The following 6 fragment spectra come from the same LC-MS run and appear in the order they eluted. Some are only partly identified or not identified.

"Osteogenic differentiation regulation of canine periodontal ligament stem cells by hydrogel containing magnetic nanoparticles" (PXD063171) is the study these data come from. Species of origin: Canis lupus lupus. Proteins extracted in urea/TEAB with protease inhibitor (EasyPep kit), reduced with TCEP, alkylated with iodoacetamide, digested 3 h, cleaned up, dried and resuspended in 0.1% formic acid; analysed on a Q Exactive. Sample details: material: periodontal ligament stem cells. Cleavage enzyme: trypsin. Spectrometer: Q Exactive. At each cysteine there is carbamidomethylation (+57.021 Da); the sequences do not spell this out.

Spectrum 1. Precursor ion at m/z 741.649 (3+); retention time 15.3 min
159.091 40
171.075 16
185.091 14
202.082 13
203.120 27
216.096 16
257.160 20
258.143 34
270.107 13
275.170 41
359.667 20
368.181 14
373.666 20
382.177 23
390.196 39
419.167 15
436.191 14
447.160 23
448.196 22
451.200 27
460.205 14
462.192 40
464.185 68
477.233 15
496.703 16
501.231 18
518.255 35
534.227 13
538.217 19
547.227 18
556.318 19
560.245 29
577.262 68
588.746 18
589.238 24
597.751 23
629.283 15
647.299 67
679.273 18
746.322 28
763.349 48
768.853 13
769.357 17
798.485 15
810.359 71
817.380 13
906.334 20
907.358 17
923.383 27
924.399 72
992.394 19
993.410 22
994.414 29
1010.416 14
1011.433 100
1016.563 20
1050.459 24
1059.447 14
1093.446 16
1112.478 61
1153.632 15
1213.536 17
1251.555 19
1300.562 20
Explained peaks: no ion series assigned
Proposed peptide: unidentified
Neutral mass: 2221.925 Da

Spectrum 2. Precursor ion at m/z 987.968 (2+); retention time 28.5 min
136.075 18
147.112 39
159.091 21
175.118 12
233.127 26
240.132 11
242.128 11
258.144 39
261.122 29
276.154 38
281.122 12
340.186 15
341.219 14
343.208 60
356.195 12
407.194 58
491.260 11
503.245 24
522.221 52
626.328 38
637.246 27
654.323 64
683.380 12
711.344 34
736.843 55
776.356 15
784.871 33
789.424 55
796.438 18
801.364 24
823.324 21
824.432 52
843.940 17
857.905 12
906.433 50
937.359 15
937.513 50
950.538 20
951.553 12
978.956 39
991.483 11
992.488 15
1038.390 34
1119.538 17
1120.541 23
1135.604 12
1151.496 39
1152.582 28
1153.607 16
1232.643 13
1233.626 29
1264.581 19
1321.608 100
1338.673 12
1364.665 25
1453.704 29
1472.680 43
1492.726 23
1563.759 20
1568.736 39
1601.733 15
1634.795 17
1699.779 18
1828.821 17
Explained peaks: no ion series assigned
Proposed peptide: no reliable match
Neutral mass: 1973.921 Da
A peptide near this m/z would explain some peaks: LVQAAQMLQSDPYSVPAR (2+), giving 175.118 y1 | 341.219 b3 | 343.208 y3 | 789.424 y7 | 991.483 y9 | 1119.538 y10

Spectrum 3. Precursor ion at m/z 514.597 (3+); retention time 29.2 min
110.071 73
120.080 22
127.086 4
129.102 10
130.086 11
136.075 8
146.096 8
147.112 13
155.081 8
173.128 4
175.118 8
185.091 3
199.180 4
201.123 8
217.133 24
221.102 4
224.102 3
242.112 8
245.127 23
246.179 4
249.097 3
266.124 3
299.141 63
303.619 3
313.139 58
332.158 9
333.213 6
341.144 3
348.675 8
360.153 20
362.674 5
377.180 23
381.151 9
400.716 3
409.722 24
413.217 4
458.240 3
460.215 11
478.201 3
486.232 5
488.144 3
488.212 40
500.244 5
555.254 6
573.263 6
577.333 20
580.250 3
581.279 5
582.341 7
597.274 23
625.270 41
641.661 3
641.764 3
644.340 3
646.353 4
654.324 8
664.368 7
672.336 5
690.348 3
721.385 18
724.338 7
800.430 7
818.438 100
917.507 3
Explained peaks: no ion series assigned
Proposed peptide: unassigned
Neutral mass: 1540.769 Da

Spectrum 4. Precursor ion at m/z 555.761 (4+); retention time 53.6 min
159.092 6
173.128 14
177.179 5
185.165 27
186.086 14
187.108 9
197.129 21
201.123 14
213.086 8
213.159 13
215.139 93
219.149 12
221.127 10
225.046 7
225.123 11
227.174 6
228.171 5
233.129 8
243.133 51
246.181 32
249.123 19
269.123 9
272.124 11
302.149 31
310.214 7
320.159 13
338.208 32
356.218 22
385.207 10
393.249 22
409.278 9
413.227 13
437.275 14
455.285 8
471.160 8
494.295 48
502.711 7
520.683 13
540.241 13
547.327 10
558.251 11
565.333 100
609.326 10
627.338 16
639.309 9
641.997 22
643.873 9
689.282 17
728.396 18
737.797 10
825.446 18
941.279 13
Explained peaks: no ion series assigned
Proposed peptide: unidentified
Neutral mass: 2219.015 Da

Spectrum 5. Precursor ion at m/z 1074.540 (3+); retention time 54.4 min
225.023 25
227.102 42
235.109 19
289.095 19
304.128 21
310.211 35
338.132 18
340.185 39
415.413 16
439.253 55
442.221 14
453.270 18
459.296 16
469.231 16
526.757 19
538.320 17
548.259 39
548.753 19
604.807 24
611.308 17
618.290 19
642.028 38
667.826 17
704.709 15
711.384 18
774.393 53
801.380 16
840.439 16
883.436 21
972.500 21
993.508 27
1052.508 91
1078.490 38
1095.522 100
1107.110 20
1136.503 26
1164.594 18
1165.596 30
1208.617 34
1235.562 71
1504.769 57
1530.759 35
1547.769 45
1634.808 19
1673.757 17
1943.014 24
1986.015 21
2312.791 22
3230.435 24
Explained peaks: no ion series assigned
Proposed peptide: not identified
Neutral mass: 3220.598 Da

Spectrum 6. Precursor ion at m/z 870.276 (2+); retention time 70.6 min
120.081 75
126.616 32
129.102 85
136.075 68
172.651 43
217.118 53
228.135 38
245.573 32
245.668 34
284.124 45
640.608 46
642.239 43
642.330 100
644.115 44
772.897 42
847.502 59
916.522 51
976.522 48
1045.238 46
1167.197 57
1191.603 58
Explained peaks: no ion series assigned
Proposed peptide: no confident match
Neutral mass: 1738.537 Da